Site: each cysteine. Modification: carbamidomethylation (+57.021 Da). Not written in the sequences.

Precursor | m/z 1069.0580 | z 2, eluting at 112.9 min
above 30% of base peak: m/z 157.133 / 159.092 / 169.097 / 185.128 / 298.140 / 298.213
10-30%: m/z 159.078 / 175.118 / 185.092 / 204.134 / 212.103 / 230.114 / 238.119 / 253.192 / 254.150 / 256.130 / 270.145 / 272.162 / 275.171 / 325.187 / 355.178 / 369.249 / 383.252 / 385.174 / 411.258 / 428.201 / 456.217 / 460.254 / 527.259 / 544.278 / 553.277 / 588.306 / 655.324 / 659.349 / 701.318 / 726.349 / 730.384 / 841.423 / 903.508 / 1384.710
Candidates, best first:
  AIIASPAEPAWTAQAAGANAAGK | 0.99
Calculated monoisotopic mass: 2136.0964 Da; Precursor mass error: +2.4 ppm; Intensity explained: 76%; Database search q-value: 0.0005; Precursor neutral mass: 2136.101 Da; Order not shown by the fragments: A1-I2, P6-E8, P9-Q14, G17-A18, N19-A20, G22-K23
Annotated peaks: a2 157.133; int AS 159.078; imm. W 159.092; int PA 169.097; int SP 185.092; b2 185.128; y2 204.134; int ASP-H2O 238.119; int IAS-H2O 254.150; int ASP 256.130; int IAS 272.162; y3 275.171; int PAE 298.140; b3 298.213; int PAW 355.178; b4 369.249; int SPAE 385.174; y5 460.254; int PAWTA 527.259; y7 588.306; int PAWTAQ 655.324; y8 659.349; y9 730.384; y18(2+) 841.423; b10-H2O 903.508; y15 1384.710

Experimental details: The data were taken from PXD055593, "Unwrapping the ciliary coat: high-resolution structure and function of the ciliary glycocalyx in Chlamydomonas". The sample originates from Chlamydomonas reinhardtii. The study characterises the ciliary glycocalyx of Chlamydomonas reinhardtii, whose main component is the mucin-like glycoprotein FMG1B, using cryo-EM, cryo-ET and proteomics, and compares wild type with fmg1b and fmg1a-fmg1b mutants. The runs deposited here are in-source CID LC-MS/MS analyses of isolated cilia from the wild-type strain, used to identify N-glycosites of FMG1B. Isolated cilia lysed in Tris/SDS buffer with sonication, 60 µg protein digested with trypsin and desalted; nano-LC on a 50 cm C18 column, Q Exactive HF, in-source collision-induced dissociation MS/MS for N-glycopeptide identification. The peptides result from digestion with trypsin. Fragmentation was carried out by HCD, with Q Exactive HF as the instrument.